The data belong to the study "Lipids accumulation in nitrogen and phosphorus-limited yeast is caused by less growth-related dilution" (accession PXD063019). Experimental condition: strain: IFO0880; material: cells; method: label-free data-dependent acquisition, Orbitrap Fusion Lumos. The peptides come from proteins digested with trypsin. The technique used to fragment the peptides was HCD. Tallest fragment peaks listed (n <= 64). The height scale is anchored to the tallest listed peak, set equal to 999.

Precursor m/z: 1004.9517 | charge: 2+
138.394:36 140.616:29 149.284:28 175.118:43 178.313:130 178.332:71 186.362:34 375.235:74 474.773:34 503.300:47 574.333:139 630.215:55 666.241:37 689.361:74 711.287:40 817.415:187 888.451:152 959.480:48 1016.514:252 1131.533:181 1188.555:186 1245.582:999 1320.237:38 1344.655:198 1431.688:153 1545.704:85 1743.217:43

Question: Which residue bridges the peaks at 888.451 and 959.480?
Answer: Gap: 71.029 | Match: alanine (A) | Residue mass: 71.037

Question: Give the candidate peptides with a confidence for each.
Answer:
* GMSSTNSVGGN[+0.9840]GAAGADAQSLR	confident

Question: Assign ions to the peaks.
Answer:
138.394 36 unassigned
140.616 29 unassigned
149.284 28 unassigned
175.118 43 y1
178.313 130 unassigned
178.332 71 unassigned
186.362 34 unassigned
375.235 74 y3
474.773 34 unassigned
503.300 47 y4
574.333 139 y5
630.215 55 unassigned
666.241 37 unassigned
689.361 74 y6
711.287 40 unassigned
817.415 187 y8
888.451 152 y9
959.480 48 y10
1016.514 252 y11
1131.533 181 y12
1188.555 186 y13
1245.582 999 y14
1320.237 38 unassigned
1344.655 198 y15
1431.688 153 y16
1545.704 85 y17
1743.217 43 unassigned